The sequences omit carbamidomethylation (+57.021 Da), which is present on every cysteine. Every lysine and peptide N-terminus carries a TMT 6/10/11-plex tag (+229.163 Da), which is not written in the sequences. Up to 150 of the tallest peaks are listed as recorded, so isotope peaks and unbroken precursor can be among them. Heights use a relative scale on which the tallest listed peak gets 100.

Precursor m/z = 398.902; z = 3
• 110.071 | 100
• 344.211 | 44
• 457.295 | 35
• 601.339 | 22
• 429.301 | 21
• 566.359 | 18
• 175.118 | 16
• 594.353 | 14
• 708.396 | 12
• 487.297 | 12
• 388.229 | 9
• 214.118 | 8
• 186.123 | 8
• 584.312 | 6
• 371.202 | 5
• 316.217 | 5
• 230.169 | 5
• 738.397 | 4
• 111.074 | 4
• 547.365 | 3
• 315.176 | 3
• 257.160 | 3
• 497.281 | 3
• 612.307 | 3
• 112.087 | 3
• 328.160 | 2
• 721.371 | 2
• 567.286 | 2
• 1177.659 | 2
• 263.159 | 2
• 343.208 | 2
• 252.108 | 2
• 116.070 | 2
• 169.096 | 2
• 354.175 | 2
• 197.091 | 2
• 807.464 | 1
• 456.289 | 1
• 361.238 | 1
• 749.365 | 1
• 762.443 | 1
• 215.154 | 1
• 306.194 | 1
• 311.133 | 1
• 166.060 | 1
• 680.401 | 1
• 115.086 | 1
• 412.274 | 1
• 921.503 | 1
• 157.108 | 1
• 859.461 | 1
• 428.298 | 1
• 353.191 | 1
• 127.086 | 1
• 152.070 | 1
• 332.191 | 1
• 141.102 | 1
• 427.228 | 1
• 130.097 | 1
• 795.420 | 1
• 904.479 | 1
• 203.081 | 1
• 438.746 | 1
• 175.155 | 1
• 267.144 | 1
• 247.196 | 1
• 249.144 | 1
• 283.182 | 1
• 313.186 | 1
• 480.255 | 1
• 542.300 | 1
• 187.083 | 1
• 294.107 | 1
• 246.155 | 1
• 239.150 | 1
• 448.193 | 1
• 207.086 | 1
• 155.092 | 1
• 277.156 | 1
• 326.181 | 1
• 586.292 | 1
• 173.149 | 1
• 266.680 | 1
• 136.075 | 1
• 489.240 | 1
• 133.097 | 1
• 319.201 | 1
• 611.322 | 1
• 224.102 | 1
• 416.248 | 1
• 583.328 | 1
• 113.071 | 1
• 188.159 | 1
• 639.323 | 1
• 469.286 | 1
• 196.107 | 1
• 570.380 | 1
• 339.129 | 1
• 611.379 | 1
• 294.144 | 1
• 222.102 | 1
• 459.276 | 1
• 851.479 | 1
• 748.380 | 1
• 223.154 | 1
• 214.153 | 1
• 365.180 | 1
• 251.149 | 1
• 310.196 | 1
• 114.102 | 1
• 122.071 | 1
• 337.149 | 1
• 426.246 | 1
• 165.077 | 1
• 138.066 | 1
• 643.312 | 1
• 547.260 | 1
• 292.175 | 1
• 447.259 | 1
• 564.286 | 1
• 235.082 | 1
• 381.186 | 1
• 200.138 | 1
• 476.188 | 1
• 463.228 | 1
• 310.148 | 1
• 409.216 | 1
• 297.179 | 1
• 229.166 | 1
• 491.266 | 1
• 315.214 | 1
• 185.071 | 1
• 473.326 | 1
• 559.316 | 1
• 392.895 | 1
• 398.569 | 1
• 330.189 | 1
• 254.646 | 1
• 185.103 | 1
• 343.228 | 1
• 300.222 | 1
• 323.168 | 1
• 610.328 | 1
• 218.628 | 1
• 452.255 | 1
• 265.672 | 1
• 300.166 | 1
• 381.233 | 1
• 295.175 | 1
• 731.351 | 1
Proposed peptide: NIHNVNVR, 99%
Chemical formula: C48[13C]4H88N17[15N]O14
Calculated monoisotopic mass: 1193.6832 Da
Protein's organism: Nematostella vectensis
Order not fixed by the main ion series: none
Peak annotations: 110.071: imm. H; 111.074: imm. H isotope; 112.087: imm. R-NH3; 157.108: y1-H2O+; 175.118: y1+; 186.123: NV-CO internal; 214.118: NV internal; 223.154: IH-CO internal; 230.169: tag ion; 251.149: IH internal; 252.108: HN internal; 257.160: y2-NH3+; 313.186: VNV internal; 316.217: a1+; 328.160: NVN internal; 344.211: b1+; 371.202: y3-NH3+; 388.229: y3+; 392.895: precursor-H2O+++; 426.246: y7++; 427.228: NVNV internal; 429.301: a2+; 452.255: b6-H2O++; 457.295: b2+; 469.286: y4-H2O+; 487.297: y4+; 566.359: a3+; 584.312: y5-NH3+; 594.353: b3+; 601.339: y5+; 680.401: a4+; 708.396: b4+; 721.371: y6-NH3+; 738.397: y6+; 807.464: b5+; 851.479: y7+; 904.479: b6-NH3+; 921.503: b6+

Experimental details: Origin (species): Nematostella vectensis. Sample details: material: decellularized mesoglea (extracellular matrix). Proteins were proteolysed with trypsin. Instrument: Q Exactive.